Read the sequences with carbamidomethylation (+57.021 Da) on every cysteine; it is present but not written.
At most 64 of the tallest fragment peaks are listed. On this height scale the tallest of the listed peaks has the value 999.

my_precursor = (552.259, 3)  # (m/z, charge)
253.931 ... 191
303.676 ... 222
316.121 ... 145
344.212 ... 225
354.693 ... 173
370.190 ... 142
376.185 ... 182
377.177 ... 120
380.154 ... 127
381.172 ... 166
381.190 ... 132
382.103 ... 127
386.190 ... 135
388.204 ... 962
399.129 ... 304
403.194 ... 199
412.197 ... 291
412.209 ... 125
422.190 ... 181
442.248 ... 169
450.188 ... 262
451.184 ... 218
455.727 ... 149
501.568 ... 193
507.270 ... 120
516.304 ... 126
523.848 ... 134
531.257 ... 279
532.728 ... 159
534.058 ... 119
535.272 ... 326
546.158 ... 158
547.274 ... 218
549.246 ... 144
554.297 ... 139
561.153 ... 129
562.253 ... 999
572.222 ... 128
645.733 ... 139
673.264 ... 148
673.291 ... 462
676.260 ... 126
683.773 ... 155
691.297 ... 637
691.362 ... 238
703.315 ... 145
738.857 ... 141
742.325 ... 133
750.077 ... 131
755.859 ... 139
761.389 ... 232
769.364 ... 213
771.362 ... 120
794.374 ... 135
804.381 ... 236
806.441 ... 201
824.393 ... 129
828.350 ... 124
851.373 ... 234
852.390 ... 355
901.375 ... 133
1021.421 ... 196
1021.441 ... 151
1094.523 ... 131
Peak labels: 376.19 (y3 +NDK), 562.25 (y4 +W), 691.30 (y5 +E), 804.38 (y6 +L), 1021.44 (y8 +GC), 771.36 (y12++), 388.20 (b3 +LHH), 535.27 (b4 +F), 691.36 (b6 +VG), 547.27 (b9++ +CLE), 673.29 (y5-H2O), 370.19 (b3-H2O), 422.19 (HHF internal)
Ranked matches:
1) LHHFVGCLEWNDK: confident
Molecular formula: C75H107N21O20S | Bonds covered: 9 of 12 | Neutral mass: 1653.755 Da | Residues the ladder does not order: N11-K13

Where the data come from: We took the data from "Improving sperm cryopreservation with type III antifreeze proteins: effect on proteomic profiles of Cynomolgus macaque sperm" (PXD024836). Sample details: organism: Macaca fascicularis; material: sperm. The digesting enzyme was trypsin. Note that the instrument was timsTOF Pro.